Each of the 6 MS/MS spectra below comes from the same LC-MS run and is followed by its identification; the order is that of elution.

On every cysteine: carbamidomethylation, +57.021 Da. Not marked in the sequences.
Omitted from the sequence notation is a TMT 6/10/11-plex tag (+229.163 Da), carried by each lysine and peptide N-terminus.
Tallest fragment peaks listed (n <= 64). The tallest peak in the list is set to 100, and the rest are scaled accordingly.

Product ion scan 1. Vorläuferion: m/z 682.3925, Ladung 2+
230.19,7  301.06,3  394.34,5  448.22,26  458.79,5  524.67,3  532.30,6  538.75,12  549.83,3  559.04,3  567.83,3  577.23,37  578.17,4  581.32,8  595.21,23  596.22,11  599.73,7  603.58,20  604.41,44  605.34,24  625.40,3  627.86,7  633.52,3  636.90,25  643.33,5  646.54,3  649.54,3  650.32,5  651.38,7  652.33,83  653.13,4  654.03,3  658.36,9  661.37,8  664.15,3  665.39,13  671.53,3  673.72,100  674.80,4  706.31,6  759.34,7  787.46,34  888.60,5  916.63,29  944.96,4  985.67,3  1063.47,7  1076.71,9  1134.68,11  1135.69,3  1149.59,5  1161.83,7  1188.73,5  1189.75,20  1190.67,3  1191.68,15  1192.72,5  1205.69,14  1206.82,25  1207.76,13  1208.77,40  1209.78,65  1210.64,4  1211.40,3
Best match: AKEECLR
Est. probability: 99%
Lower-ranked matches: nothing close
Molecular formula: C52[13C]8H104N14[15N]2O17S
Calculated monoisotopic mass: 1362.7695 Da
Share of listed intensity explained: 35%
Protein's organism: Paratrimastix pyriformis
Fragment matches:
230.19,7 [unassigned]  301.06,3 [b1]  394.34,5 [unassigned]  448.22,26 [y3]  458.79,5 [unassigned]  524.67,3 [unassigned]  532.30,6 [y6++]  538.75,12 [b5++]  549.83,3 [unassigned]  559.04,3 [unassigned]  567.83,3 [unassigned]  577.23,37 [y4]  578.17,4 [y4 isotope]  581.32,8 [unassigned]  595.21,23 [unassigned]  596.22,11 [unassigned]  599.73,7 [unassigned]  603.58,20 [unassigned]  604.41,44 [unassigned]  605.34,24 [unassigned]  625.40,3 [unassigned]  627.86,7 [unassigned]  633.52,3 [unassigned]  636.90,25 [unassigned]  643.33,5 [unassigned]  646.54,3 [unassigned]  649.54,3 [unassigned]  650.32,5 [unassigned]  651.38,7 [unassigned]  652.33,83 [unassigned]  653.13,4 [unassigned]  654.03,3 [unassigned]  658.36,9 [b2]  661.37,8 [unassigned]  664.15,3 [unassigned]  665.39,13 [unassigned]  671.53,3 [unassigned]  673.72,100 [precursor-H2O++]  674.80,4 [unassigned]  706.31,6 [y5]  759.34,7 [unassigned]  787.46,34 [b3]  888.60,5 [a4]  916.63,29 [b4]  944.96,4 [unassigned]  985.67,3 [unassigned]  1063.47,7 [y6]  1076.71,9 [b5]  1134.68,11 [unassigned]  1135.69,3 [unassigned]  1149.59,5 [unassigned]  1161.83,7 [unassigned]  1188.73,5 [unassigned]  1189.75,20 [b6]  1190.67,3 [b6 isotope]  1191.68,15 [unassigned]  1192.72,5 [unassigned]  1205.69,14 [unassigned]  1206.82,25 [unassigned]  1207.76,13 [unassigned]  1208.77,40 [unassigned]  1209.78,65 [unassigned]  1210.64,4 [unassigned]  1211.40,3 [unassigned]

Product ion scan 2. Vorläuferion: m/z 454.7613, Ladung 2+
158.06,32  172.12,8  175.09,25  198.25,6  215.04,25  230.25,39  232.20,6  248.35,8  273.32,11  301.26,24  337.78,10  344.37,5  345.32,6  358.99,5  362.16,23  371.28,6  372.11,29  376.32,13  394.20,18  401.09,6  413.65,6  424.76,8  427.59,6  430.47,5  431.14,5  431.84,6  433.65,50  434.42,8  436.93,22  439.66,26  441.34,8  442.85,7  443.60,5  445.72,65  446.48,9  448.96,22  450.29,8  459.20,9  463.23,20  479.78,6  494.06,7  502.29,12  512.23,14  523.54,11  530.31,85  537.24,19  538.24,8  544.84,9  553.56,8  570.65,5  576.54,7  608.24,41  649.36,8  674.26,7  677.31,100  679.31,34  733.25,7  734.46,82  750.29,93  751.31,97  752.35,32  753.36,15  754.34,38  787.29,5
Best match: AASAFGR
Est. probability: 99%
Lower-ranked matches: nothing close
Molecular formula: C37[13C]4H66N11[15N]O11
Calculated monoisotopic mass: 907.5079 Da
Share of listed intensity explained: 47%
Protein's organism: Paratrimastix pyriformis
Fragment matches:
158.06,32 [y1-NH3]  172.12,8 [unassigned]  175.09,25 [y1]  198.25,6 [unassigned]  215.04,25 [y2-NH3]  230.25,39 [unassigned]  232.20,6 [y2]  248.35,8 [unassigned]  273.32,11 [a1]  301.26,24 [b1]  337.78,10 [unassigned]  344.37,5 [unassigned]  345.32,6 [unassigned]  358.99,5 [unassigned]  362.16,23 [y3-NH3]  371.28,6 [unassigned]  372.11,29 [b2]  376.32,13 [unassigned]  394.20,18 [unassigned]  401.09,6 [unassigned]  413.65,6 [unassigned]  424.76,8 [unassigned]  427.59,6 [unassigned]  430.47,5 [unassigned]  431.14,5 [unassigned]  431.84,6 [unassigned]  433.65,50 [unassigned]  434.42,8 [unassigned]  436.93,22 [unassigned]  439.66,26 [unassigned]  441.34,8 [b3-H2O]  442.85,7 [unassigned]  443.60,5 [unassigned]  445.72,65 [precursor-H2O++]  446.48,9 [unassigned]  448.96,22 [unassigned]  450.29,8 [y4]  459.20,9 [b3]  463.23,20 [unassigned]  479.78,6 [unassigned]  494.06,7 [unassigned]  502.29,12 [a4]  512.23,14 [b4-H2O]  523.54,11 [unassigned]  530.31,85 [b4]  537.24,19 [y5]  538.24,8 [y5 isotope]  544.84,9 [unassigned]  553.56,8 [unassigned]  570.65,5 [unassigned]  576.54,7 [unassigned]  608.24,41 [y6]  649.36,8 [a5]  674.26,7 [unassigned]  677.31,100 [b5]  679.31,34 [unassigned]  733.25,7 [unassigned]  734.46,82 [b6]  750.29,93 [unassigned]  751.31,97 [unassigned]  752.35,32 [unassigned]  753.36,15 [unassigned]  754.34,38 [unassigned]  787.29,5 [unassigned]

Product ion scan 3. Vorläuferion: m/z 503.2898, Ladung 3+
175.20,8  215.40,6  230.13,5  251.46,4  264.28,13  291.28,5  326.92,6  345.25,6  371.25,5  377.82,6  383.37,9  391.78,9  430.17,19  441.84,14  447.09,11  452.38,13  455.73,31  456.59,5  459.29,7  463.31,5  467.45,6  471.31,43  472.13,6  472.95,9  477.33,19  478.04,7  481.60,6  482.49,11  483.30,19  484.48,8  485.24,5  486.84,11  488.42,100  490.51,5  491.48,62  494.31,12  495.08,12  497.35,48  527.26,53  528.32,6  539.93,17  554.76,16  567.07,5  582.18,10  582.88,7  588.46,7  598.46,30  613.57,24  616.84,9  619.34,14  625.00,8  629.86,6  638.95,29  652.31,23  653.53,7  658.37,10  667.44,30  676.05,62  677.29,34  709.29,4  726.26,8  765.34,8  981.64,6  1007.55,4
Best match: DRPALQAPPTGR
Est. probability: 99%
Lower-ranked matches: nothing close
Molecular formula: C62[13C]4H111N20[15N]O19
Calculated monoisotopic mass: 1506.8470 Da
Share of listed intensity explained: 46%
Protein's organism: Paratrimastix pyriformis
Fragment matches:
175.20,8 [y1]  215.40,6 [unassigned]  230.13,5 [unassigned]  251.46,4 [unassigned]  264.28,13 [y5++]  291.28,5 [unassigned]  326.92,6 [unassigned]  345.25,6 [b1]  371.25,5 [unassigned]  377.82,6 [unassigned]  383.37,9 [unassigned]  391.78,9 [b5++]  430.17,19 [y4]  441.84,14 [unassigned]  447.09,11 [unassigned]  452.38,13 [unassigned]  455.73,31 [y9++ or b6++]  456.59,5 [unassigned]  459.29,7 [unassigned]  463.31,5 [unassigned]  467.45,6 [unassigned]  471.31,43 [unassigned]  472.13,6 [unassigned]  472.95,9 [unassigned]  477.33,19 [unassigned]  478.04,7 [unassigned]  481.60,6 [unassigned]  482.49,11 [b7-H2O++]  483.30,19 [b2-H2O]  484.48,8 [b2-H2O isotope]  485.24,5 [unassigned]  486.84,11 [unassigned]  488.42,100 [unassigned]  490.51,5 [unassigned]  491.48,62 [b7++]  494.31,12 [unassigned]  495.08,12 [unassigned]  497.35,48 [precursor-H2O+++]  527.26,53 [y5]  528.32,6 [y5 isotope]  539.93,17 [b8++]  554.76,16 [unassigned]  567.07,5 [unassigned]  582.18,10 [y11++]  582.88,7 [unassigned]  588.46,7 [b9++]  598.46,30 [y6 or b3]  613.57,24 [unassigned]  616.84,9 [unassigned]  619.34,14 [unassigned]  625.00,8 [unassigned]  629.86,6 [unassigned]  638.95,29 [b10++]  652.31,23 [b4-NH3]  653.53,7 [unassigned]  658.37,10 [b11-H2O++]  667.44,30 [b11++]  676.05,62 [unassigned]  677.29,34 [unassigned]  709.29,4 [unassigned]  726.26,8 [y7]  765.34,8 [unassigned]  981.64,6 [b7]  1007.55,4 [y10]

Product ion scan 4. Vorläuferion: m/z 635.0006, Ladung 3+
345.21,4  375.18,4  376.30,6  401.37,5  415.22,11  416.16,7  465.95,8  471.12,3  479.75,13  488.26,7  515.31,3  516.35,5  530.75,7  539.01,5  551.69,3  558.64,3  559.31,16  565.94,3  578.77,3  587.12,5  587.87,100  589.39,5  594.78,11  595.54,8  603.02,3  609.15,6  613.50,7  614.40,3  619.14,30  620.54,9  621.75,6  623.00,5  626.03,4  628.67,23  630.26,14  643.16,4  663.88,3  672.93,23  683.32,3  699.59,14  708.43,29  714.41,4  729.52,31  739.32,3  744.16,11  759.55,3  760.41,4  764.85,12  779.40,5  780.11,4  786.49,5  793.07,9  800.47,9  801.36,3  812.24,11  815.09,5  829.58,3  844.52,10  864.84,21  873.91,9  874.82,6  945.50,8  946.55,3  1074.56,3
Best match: RAGWEETDVAAIAER
Est. probability: 99%
Lower-ranked matches: nothing close
Molecular formula: C79[13C]4H132N23[15N]O27
Calculated monoisotopic mass: 1901.9798 Da
Share of listed intensity explained: 54%
Protein's organism: Paratrimastix pyriformis
Fragment matches:
345.21,4 [unassigned]  375.18,4 [y3]  376.30,6 [unassigned]  401.37,5 [unassigned]  415.22,11 [b5++]  416.16,7 [unassigned]  465.95,8 [unassigned]  471.12,3 [unassigned]  479.75,13 [b6++]  488.26,7 [y4]  515.31,3 [unassigned]  516.35,5 [unassigned]  530.75,7 [unassigned]  539.01,5 [unassigned]  551.69,3 [unassigned]  558.64,3 [unassigned]  559.31,16 [y5]  565.94,3 [unassigned]  578.77,3 [unassigned]  587.12,5 [unassigned]  587.87,100 [b8++]  589.39,5 [unassigned]  594.78,11 [unassigned]  595.54,8 [unassigned]  603.02,3 [unassigned]  609.15,6 [unassigned]  613.50,7 [unassigned]  614.40,3 [unassigned]  619.14,30 [unassigned]  620.54,9 [unassigned]  621.75,6 [unassigned]  623.00,5 [unassigned]  626.03,4 [unassigned]  628.67,23 [unassigned]  630.26,14 [y6]  643.16,4 [unassigned]  663.88,3 [unassigned]  672.93,23 [b10++]  683.32,3 [unassigned]  699.59,14 [b11-H2O++]  708.43,29 [b11++]  714.41,4 [unassigned]  729.52,31 [y7]  739.32,3 [unassigned]  744.16,11 [unassigned]  759.55,3 [y14++]  760.41,4 [unassigned]  764.85,12 [b12++]  779.40,5 [unassigned]  780.11,4 [unassigned]  786.49,5 [unassigned]  793.07,9 [unassigned]  800.47,9 [b13++]  801.36,3 [unassigned]  812.24,11 [unassigned]  815.09,5 [unassigned]  829.58,3 [b5]  844.52,10 [y8]  864.84,21 [b14++]  873.91,9 [unassigned]  874.82,6 [unassigned]  945.50,8 [y9]  946.55,3 [y9 isotope]  1074.56,3 [y10]

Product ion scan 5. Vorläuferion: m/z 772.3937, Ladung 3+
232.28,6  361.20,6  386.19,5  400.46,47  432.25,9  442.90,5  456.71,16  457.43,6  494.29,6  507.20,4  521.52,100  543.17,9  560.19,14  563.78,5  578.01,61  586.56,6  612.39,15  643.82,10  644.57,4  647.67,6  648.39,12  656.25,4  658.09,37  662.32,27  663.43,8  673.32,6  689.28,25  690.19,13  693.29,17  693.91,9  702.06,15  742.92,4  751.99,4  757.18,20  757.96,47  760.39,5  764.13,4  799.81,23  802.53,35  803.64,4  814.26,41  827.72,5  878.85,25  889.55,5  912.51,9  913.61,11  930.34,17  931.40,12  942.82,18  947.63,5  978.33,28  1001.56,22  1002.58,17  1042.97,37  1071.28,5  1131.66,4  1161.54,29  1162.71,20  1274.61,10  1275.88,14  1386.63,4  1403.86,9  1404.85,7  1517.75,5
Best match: YTPAHLELCAQLEQAEGR
Est. probability: 99%
Lower-ranked matches: nothing close
Molecular formula: C97[13C]4H160N27[15N]O32S
Calculated monoisotopic mass: 2314.1579 Da
Share of listed intensity explained: 74%
Protein's organism: Paratrimastix pyriformis
Fragment matches:
232.28,6 [y2]  361.20,6 [y3]  386.19,5 [unassigned]  400.46,47 [b5++]  432.25,9 [y4]  442.90,5 [unassigned]  456.71,16 [unassigned]  457.43,6 [unassigned]  494.29,6 [b2]  507.20,4 [unassigned]  521.52,100 [b7++]  543.17,9 [y5-NH3]  560.19,14 [y5]  563.78,5 [unassigned]  578.01,61 [b8++]  586.56,6 [unassigned]  612.39,15 [unassigned]  643.82,10 [unassigned]  644.57,4 [unassigned]  647.67,6 [unassigned]  648.39,12 [unassigned]  656.25,4 [unassigned]  658.09,37 [b9++]  662.32,27 [b4]  663.43,8 [b4 isotope]  673.32,6 [unassigned]  689.28,25 [y6]  690.19,13 [y6 isotope]  693.29,17 [b10++ or y12-H2O++]  693.91,9 [unassigned]  702.06,15 [unassigned]  742.92,4 [unassigned]  751.99,4 [unassigned]  757.18,20 [b11++]  757.96,47 [unassigned]  760.39,5 [unassigned]  764.13,4 [unassigned]  799.81,23 [unassigned]  802.53,35 [y7]  803.64,4 [y7 isotope]  814.26,41 [b12++]  827.72,5 [y14++]  878.85,25 [b13++]  889.55,5 [unassigned]  912.51,9 [b6]  913.61,11 [unassigned]  930.34,17 [y8]  931.40,12 [y8 isotope]  942.82,18 [b14++]  947.63,5 [unassigned]  978.33,28 [b15++]  1001.56,22 [y9]  1002.58,17 [y9 isotope]  1042.97,37 [b16++]  1071.28,5 [b17++]  1131.66,4 [unassigned]  1161.54,29 [y10]  1162.71,20 [y10 isotope]  1274.61,10 [y11]  1275.88,14 [unassigned]  1386.63,4 [y12-NH3]  1403.86,9 [y12]  1404.85,7 [y12 isotope]  1517.75,5 [unassigned]

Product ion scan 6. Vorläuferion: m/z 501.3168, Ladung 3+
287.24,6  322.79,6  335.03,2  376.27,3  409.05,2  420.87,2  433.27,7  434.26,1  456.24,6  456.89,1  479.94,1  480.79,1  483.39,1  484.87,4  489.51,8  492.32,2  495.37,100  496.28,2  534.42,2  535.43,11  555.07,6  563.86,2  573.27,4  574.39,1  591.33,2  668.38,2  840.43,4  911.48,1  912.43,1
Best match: VIIIGDAGTGK
Est. probability: 99%
Lower-ranked matches: nothing close
Molecular formula: C62[13C]8H122N14[15N]2O19
Calculated monoisotopic mass: 1500.9281 Da
Share of listed intensity explained: 81%
Protein's organism: Paratrimastix pyriformis
Fragment matches:
287.24,6 [unassigned]  322.79,6 [y5-H2O++]  335.03,2 [unassigned]  376.27,3 [y1]  409.05,2 [unassigned]  420.87,2 [unassigned]  433.27,7 [y2]  434.26,1 [y2 isotope]  456.24,6 [b7++]  456.89,1 [unassigned]  479.94,1 [unassigned]  480.79,1 [unassigned]  483.39,1 [unassigned]  484.87,4 [b8++]  489.51,8 [unassigned]  492.32,2 [unassigned]  495.37,100 [precursor-H2O+++]  496.28,2 [unassigned]  534.42,2 [y3]  535.43,11 [b9++]  555.07,6 [unassigned]  563.86,2 [b10++]  573.27,4 [y4-H2O]  574.39,1 [y4-H2O isotope]  591.33,2 [y4]  668.38,2 [b4]  840.43,4 [b6]  911.48,1 [b7]  912.43,1 [unassigned]

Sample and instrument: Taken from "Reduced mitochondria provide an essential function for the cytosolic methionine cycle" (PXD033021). Organism of origin: Paratrimastix pyriformis. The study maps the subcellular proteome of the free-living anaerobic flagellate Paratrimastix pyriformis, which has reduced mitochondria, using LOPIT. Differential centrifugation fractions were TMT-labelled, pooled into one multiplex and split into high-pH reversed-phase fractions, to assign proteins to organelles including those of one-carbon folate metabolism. Sample details: material: cells; tmt channels: differential centrifugation subcellular fractions (LOPIT). Digest: trypsin. Run on Orbitrap Fusion, fragmented with CID. Fragment m/z values are accurate only to about 0.5.